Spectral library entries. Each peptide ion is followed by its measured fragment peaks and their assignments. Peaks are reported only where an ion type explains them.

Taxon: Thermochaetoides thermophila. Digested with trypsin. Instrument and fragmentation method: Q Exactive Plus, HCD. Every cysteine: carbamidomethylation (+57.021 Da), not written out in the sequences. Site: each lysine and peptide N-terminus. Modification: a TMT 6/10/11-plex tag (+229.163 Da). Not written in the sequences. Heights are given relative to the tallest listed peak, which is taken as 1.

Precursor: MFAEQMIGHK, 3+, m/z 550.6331
104.053/0.050 = immonium M
110.071/0.121 = immonium H
167.092/0.042 = internal GH-CO
195.087/0.052 = internal GH
230.170/0.207 = cleaved tag
257.170/0.271 = y2 2+
285.681/0.262 = y3 2+
342.223/0.072 = y4 2+
361.210/0.074 = b1
376.274/0.468 = y1
407.743/0.034 = y5 2+
463.260/0.027 = y6-NH3 2+
508.278/0.149 = b2
513.333/0.289 = y2
544.628/0.027 = precursor-H2O 3+
544.959/0.052 = precursor-NH3 3+
570.355/1.000 = y3
579.315/0.384 = b3
680.363/0.052 = a4
683.438/0.307 = y4
708.357/0.540 = b4
808.421/0.109 = a5
814.482/0.167 = y5
836.416/0.862 = b5
939.461/0.056 = a6
950.431/0.024 = b6-NH3
967.455/0.446 = b6
1080.541/0.083 = b7
1137.562/0.101 = b8
Match confidence: high, 99%

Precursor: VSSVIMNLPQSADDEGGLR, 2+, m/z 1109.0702
175.118/0.194 = y1
230.170/0.522 = cleaved tag
301.242/0.252 = a1
329.237/0.359 = b1
359.175/0.034 = internal IMN
385.218/0.040 = y4-NH3
402.244/0.203 = y4
416.269/0.186 = b2
475.306/0.094 = a3
485.290/0.053 = b3-H2O
503.301/0.427 = b3
531.287/0.615 = y5
574.375/0.165 = a4
584.357/0.096 = b4-H2O
602.370/0.642 = b4
614.241/0.049 = internal PQSADD
646.314/0.443 = y6
687.463/0.055 = a5
715.454/0.648 = b5
761.338/0.072 = y7
846.495/0.409 = b6
919.406/0.109 = y9
932.541/0.072 = a7
960.536/0.692 = b7
1045.625/0.122 = a8
1047.474/0.034 = y10
1073.621/0.604 = b8
1100.057/0.137 = precursor-H2O 2+
1100.559/0.363 = precursor-NH3 2+
1127.500/0.095 = y11-NH3
1144.520/1.000 = y11
1257.601/0.202 = y12
1298.720/0.043 = b10
1354.621/0.055 = y13-NH3
1371.645/0.295 = y13
1485.665/0.059 = y14-NH3
1502.686/0.359 = y14
1571.819/0.050 = b13
1572.815/0.059 = b13 isotope
1615.767/0.197 = y15
1686.853/0.077 = b14
1714.843/0.063 = y16
1888.900/0.053 = y18
Match confidence: high, 99%

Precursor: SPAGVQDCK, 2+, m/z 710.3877
101.071/0.066 = immonium Q
226.118/0.047 = internal PAG
230.169/0.817 = cleaved tag
289.206/0.280 = a1
317.201/0.783 = b1
325.186/0.040 = internal PAGV
376.275/0.150 = y1
457.296/0.037 = a3
485.292/0.102 = b3
536.305/0.760 = y2
542.311/0.123 = b4
552.288/0.242 = y8 2+
568.271/0.046 = internal PAGVQD
613.384/0.081 = a5
633.324/0.037 = y3-H2O
641.381/0.169 = b5
651.332/0.234 = y3
701.380/0.185 = precursor-H2O 2+
762.365/0.077 = y4-NH3
769.441/0.092 = b6
779.391/0.333 = y4
878.453/0.081 = y5
884.466/0.561 = b7
935.481/0.239 = y6
1006.514/0.114 = y7
1044.496/0.051 = b8
1086.551/0.040 = y8-NH3
1103.569/1.000 = y8
Match confidence: high, 99%

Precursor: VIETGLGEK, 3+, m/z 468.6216
141.065/0.033 = internal TG-H2O
143.117/0.080 = internal GL-CO
159.076/0.057 = internal TG
171.112/0.027 = internal GL
187.071/0.044 = internal GE
230.170/0.154 = cleaved tag
244.157/0.052 = y2-H2O 2+
272.159/0.013 = internal TGL
301.243/0.067 = a1
329.238/0.201 = b1
376.275/0.499 = y1
414.326/0.026 = a2
442.321/0.270 = b2
462.616/0.026 = precursor-H2O 3+
487.306/0.039 = y2-H2O
505.317/0.204 = y2
543.369/0.047 = a3
544.328/0.053 = y3-H2O
562.338/1.000 = y3
571.364/0.266 = b3
644.416/0.032 = a4
654.400/0.051 = b4-H2O
672.412/0.193 = b4
675.422/0.047 = y4
701.438/0.044 = a5
711.423/0.155 = b5-H2O
729.433/0.880 = b5
814.521/0.028 = a6
842.517/0.045 = b6
899.539/0.032 = b7
Match confidence: high, 99%